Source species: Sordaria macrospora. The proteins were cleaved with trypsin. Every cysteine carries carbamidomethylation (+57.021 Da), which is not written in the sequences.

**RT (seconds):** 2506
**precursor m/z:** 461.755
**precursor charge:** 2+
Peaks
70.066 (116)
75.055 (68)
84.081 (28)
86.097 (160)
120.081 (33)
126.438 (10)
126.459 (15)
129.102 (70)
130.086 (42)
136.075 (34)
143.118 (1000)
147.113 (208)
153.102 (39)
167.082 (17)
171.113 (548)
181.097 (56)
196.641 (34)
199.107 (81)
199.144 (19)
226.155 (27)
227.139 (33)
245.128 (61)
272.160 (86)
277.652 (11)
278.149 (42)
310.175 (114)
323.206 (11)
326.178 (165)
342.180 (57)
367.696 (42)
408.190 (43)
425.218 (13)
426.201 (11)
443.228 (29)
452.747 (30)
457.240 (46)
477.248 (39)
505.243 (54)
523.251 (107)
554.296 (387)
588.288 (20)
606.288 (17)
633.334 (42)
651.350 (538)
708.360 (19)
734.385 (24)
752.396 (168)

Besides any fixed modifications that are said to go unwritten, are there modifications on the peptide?
No, none to report.

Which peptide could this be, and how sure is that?
GITPPFYK (very strong)

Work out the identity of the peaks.
y1+ at 147.113, y2+ at 310.175, y3+ at 457.240, y4+ at 554.296, y4++ at 277.652, y5+ at 651.350, y5++ at 326.178, y6+ at 752.396, b2+ at 171.113, b3+ at 272.160, y1-H2O+ at 129.102, y1-NH3+ at 130.086, y6-H2O+ at 734.385, y6-H2O++ at 367.696, b2-H2O+ at 153.102, a2+ at 143.118, precursor-H2O++ at 452.747, TP-H2O internal at 181.097, TP internal at 199.107, PF internal at 245.128, PPF internal at 342.180, PFY internal at 408.190, TPPF internal at 443.228, PPFY internal at 505.243, P immonium at 70.066, K-NH3 immonium at 84.081, L/I immonium at 86.097, F immonium at 120.081, Y immonium at 136.075

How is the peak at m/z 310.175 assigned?
The peak at m/z 310.175 is the ion y2+, which here means the last 2 residues (YK), charge 1+.

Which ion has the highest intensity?
m/z 143.118 = a2+; the first 2 residues (GI), charge 1+, minus CO.

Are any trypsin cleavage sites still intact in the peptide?
It has none.

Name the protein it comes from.
Peptidase A1 domain-containing protein (SMACR_03712, A0A8S8ZYK3), residues 203 to 210.